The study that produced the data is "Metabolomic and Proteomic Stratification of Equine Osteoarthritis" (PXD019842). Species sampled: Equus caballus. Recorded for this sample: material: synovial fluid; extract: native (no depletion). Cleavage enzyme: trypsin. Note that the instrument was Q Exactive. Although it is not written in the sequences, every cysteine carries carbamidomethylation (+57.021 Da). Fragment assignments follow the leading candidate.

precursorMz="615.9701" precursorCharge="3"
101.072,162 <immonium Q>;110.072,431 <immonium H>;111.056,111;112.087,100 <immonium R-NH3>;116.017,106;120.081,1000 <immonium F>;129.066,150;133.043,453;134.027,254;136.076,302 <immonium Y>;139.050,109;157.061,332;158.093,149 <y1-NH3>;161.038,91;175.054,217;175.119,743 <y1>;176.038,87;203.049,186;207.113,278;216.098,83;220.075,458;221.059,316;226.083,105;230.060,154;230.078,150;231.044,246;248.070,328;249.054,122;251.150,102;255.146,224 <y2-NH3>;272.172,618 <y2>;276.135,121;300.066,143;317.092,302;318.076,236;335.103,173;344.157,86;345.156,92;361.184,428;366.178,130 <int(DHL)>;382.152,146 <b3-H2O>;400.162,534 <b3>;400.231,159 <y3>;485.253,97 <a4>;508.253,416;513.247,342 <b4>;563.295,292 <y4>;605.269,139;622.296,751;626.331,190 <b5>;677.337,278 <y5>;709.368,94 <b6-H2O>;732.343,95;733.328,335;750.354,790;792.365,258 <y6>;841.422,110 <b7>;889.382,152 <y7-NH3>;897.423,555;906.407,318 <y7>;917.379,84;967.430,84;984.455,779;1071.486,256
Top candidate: FDHLITNVNDNYQPR
Assignment confidence: near certain, 99%
Formula: C81H120N24O26
Calculated mass: 1844.8806 Da
Error: +4.3 ppm
Share of listed intensity explained: 40%
Bonds covered: 11 of 14
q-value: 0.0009
Protein match: Adiponectin A (C1QB, F7BUV8)
Observed mass: 1844.888 Da
Residues whose order the peaks leave open: F1-H3, T6-N7